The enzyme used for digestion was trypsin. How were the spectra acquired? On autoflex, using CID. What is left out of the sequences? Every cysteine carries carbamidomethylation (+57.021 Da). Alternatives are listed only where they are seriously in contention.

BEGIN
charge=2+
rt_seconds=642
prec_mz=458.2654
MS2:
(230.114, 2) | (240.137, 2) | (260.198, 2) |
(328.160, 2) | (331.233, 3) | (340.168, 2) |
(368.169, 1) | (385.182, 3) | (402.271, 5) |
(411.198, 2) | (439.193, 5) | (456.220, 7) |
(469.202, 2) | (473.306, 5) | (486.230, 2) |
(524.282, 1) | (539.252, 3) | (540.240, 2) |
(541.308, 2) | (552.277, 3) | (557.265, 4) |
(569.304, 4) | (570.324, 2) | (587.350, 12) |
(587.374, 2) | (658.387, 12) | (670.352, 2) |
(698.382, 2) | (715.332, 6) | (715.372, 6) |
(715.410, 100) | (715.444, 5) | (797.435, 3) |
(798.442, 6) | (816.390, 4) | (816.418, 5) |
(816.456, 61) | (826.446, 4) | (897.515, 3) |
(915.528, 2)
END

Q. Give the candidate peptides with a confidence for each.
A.
* VTGANAAAIK 0.99

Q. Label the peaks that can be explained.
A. 230.114 internal TGA, 240.137 b3-H2O, 260.198 y2, 328.160 internal ANAA, 331.233 y3, 402.271 y4, 473.306 y5, 570.324 y6-NH3, 587.350 y6, 658.387 y7, 698.382 y8-NH3, 715.410 y8, 798.442 y9-H2O, 816.456 y9, 915.528 prec

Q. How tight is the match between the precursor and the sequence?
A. Calc. m/z 458.2665, error -2.5 ppm.

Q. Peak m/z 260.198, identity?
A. The peak at m/z 260.198 belongs to y2, i.e. the last 2 residues (IK), charge 1+.

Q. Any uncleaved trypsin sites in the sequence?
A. No missed sites.

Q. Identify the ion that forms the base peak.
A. Ion: y8. m/z: 715.410. Corresponds to the last 8 residues (GANAAAIK), charge 1+.